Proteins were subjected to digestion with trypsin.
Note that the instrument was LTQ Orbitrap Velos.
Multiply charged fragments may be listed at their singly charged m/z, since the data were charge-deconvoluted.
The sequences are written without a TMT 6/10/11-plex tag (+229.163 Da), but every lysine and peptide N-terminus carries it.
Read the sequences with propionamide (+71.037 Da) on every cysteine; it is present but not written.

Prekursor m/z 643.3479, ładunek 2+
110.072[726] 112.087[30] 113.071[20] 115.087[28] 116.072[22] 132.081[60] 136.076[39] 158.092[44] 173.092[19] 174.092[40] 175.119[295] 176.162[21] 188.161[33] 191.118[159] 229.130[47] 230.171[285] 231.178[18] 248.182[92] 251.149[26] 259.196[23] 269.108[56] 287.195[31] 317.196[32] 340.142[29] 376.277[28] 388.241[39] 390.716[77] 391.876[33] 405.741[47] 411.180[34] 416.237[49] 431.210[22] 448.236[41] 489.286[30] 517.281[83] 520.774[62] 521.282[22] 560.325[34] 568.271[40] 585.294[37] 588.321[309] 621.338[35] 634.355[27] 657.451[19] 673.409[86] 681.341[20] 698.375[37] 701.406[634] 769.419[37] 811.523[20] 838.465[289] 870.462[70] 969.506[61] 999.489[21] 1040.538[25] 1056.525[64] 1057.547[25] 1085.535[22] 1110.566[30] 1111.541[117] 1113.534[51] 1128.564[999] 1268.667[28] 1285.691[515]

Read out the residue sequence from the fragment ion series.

Precursor record: m/z 643.3479 | charge 2+ | neutral mass 1284.681 Da.

Series: y; read from: C-terminus; start: water plus a proton (19.018):
y1 175.119: +156.101 = R
y3 317.196: +142.077 = perhaps A + A
y4 448.236: +131.040 = M
y5 585.294: +137.058 = H
y6 698.375: +113.081 = L/I
y7 769.419: +71.044 = A
y8 870.462: +101.043 = T
Difference between MH+ and the last y ion: 415.23 = a gap (could be W, or A + D, or E + G, after taking off the terminal +229.16, in either order)

The b ions, taken from the N-terminus, build up from a proton (1.007):
b1 287.195: +286.188 = G with the terminal +229.16
b2 416.237: +129.042 = E
b3 517.281: +101.044 = T
b4 588.321: +71.040 = A
b5 701.406: +113.085 = L/I
b6 838.465: +137.059 = H
b7 969.506: +131.041 = M
b8 1040.538: +71.032 = A
Gap between the last b ion and the whole peptide (MH+, less water): 227.14 = a gap (could be A + R, or L/I + N, or Q + V, in either order)

Given the precursor mass, the b ion at 1040.538 and the y ion at 175.119 break bonds that are 71.04 apart: A

For the matched peptide, GETALHMAAR, the calculated mass is 1284.681 Da. Caveat: nothing in these steps tells L from I.

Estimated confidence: 99%
Explained peaks:
110.07,imm. H
112.09,imm. R-17
158.09,y1-17
173.09,internal TA
175.12,y1
229.13,y2-17
230.17,tag ion
251.15,internal LH
259.20,a1
269.11,internal HM
287.20,b1
317.20,y3
340.14,internal HMA
388.24,a2
411.18,internal HMAA
416.24,b2
431.21,y4-17
448.24,y4
489.29,a3
517.28,b3
520.77,b8^2+
560.33,a4
568.27,y5-17
585.29,y5
588.32,b4
634.36,parent-18^2+
673.41,a5
681.34,y6-17
698.38,y6
701.41,b5
769.42,y7
838.47,b6
870.46,y8
969.51,b7
1040.54,b8
1285.69,parent